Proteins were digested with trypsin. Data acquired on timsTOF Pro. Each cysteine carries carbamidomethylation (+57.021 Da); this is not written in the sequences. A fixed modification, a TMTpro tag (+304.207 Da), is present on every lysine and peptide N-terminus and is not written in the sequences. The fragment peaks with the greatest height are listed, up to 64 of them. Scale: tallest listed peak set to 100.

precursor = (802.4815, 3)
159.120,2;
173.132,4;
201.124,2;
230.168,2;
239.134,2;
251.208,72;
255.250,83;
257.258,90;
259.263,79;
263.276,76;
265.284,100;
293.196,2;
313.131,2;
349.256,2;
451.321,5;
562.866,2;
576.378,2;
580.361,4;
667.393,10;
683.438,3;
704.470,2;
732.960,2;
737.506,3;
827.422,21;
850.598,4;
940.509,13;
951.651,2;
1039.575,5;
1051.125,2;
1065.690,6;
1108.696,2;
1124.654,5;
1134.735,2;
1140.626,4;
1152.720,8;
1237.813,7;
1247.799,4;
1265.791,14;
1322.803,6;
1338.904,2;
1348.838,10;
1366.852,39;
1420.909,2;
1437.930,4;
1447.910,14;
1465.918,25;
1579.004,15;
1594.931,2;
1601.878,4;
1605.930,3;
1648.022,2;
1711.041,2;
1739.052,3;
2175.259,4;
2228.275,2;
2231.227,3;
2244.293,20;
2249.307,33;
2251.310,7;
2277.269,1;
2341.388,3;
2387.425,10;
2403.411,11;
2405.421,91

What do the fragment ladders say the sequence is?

For the precursor at m/z 802.4815 in charge state 3+, the neutral mass is 2404.423 Da.

y ions in order from the C-terminus, measured from water plus a proton (19.018):
y1 451.321: +432.303 = K(+304.21)
y2 580.361: +129.040 = E
y3 667.393: +87.032 = S
y4 827.422: +160.029 = C(+57.02)
y5 940.509: +113.087 = L/I
y6 1039.575: +99.066 = V
y7 1140.626: +101.051 = T
Intact peptide (MH+) less the final y ion: 1264.80 = an unassigned stretch

The b ions, taken from the N-terminus, build up from a proton (1.007):
b2 850.598: +849.591 = tentatively K(+304.21) + L/I, after taking off the terminal +304.21, order unknown
b3 951.651: +101.053 = T
b4 1065.690: +114.039 = N
b5 1152.720: +87.030 = S
b7 1366.852: +214.132 = tentatively L/I + T, order unknown
b8 1465.918: +99.066 = V
b9 1579.004: +113.086 = L/I

Joining the ladders at b 1152.720 and y 1140.626: 113.09 = L/I

Result: (849.591 Da)TNSLTVLCSEK, incomplete where a mass is shown. Read L as L or I.

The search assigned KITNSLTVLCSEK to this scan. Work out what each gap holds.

The gap of 849.591 is (tmtpro)-K(tmtpro)I, calculated 849.593.
Calculated mass 2404.418 Da; observed 2404.423 Da.

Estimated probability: 99%
Explained peaks:
451.321: y1+
580.361: y2+
667.393: y3+
827.422: y4+
940.509: y5+
1039.575: y6+
1140.626: y7+
850.598: b2+
951.651: b3+
1065.690: b4+
1152.720: b5+
1366.852: b7+
1465.918: b8+
1579.004: b9+
1247.799: b6-H2O+
1348.838: b7-H2O+
1447.910: b8-H2O+
1437.930: a8+
2405.421: p+